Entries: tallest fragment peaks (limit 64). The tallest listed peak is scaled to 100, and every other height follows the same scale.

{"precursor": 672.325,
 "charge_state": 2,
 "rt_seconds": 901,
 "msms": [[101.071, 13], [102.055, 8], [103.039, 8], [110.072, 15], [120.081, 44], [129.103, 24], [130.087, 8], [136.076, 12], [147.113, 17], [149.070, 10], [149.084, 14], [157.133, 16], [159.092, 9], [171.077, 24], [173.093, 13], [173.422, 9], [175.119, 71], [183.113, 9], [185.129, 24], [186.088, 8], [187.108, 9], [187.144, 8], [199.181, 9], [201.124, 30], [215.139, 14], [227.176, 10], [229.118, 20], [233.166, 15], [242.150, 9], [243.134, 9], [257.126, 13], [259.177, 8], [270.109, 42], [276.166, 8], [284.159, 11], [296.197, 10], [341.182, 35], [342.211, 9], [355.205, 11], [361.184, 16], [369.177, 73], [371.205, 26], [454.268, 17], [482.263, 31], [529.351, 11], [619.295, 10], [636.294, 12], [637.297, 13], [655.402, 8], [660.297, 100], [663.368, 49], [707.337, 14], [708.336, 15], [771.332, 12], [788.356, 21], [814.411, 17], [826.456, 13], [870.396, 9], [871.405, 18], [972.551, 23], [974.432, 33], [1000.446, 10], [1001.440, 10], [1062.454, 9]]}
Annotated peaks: 175.119 = y1+ +R, 361.184 = y3+ +AD, 660.297 = y6+ +PSD, 788.356 = y7+ +Q, 974.432 = y8+ +W, 185.129 = b2+ +IA, 242.150 = b3+ +G, 771.332 = y7-NH3+, 157.133 = a2+, 257.126 = int. AGQ, 101.071 = imm Q, 159.092 = imm W
Peptide matches: {"IAGQWQPSDADR": "confident, 99%"}
Modifications: none
Formula: C57H86N18O20
Calculated monoisotopic mass: 1342.6266 Da
Bond coverage: 7 of 11
Measured neutral mass: 1342.635 Da

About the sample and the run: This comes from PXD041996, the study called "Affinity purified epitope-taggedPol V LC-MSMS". Organism: Arabidopsis thaliana. Experimental condition: strain: T87 cell line; material: cultured cells; genotype: stably expressing 3xFLAG-10xHis-NRPE1 and GFP; extract: anti-FLAG affinity purified Pol V complex; medium: JPL3 medium. The proteins underwent trypsin digestion. Data were collected with HCD fragmentation on Q Exactive.